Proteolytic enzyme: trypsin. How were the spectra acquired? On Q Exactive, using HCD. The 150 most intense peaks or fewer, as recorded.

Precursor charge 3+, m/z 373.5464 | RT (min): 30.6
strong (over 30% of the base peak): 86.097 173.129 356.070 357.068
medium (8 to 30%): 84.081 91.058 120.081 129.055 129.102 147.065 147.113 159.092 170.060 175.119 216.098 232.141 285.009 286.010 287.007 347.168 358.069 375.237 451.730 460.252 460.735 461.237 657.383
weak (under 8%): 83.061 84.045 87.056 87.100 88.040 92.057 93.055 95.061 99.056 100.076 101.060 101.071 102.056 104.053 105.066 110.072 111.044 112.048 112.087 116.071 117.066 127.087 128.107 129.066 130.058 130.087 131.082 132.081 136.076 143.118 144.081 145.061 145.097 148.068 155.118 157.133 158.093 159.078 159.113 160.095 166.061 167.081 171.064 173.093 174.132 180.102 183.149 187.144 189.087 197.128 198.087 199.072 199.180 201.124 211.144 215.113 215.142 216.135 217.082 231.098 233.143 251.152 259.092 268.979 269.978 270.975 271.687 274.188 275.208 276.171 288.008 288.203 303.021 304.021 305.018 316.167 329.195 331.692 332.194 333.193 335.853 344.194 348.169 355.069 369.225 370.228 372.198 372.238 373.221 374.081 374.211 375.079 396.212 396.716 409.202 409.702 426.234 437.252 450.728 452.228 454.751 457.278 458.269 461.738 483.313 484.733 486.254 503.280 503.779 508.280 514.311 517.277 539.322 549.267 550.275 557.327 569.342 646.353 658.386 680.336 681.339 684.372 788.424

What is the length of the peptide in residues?
Residues: 9.

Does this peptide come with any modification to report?
None.

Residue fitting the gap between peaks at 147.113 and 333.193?
The gap amounts to 186.080; the matching residue is tryptophan (W) at residue mass 186.079.

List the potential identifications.
SKQLISEWK (confident)

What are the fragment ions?
m/z 147.113: y1
m/z 333.193: y2
m/z 549.267: y4
m/z 216.135: b2
m/z 344.194: b3
m/z 457.278: b4
m/z 129.102: y1-18
m/z 130.087: y1-17
m/z 316.167: y2-17
m/z 84.045: Imm-E-18
m/z 84.081: Imm-K-17
m/z 86.097: Imm-L/I
m/z 101.071: Imm-Q
m/z 102.056: Imm-E
m/z 159.092: Imm-W
m/z 87.100: Imm-L/I 13C
m/z 160.095: Imm-W 13C
m/z 550.275: y4 13C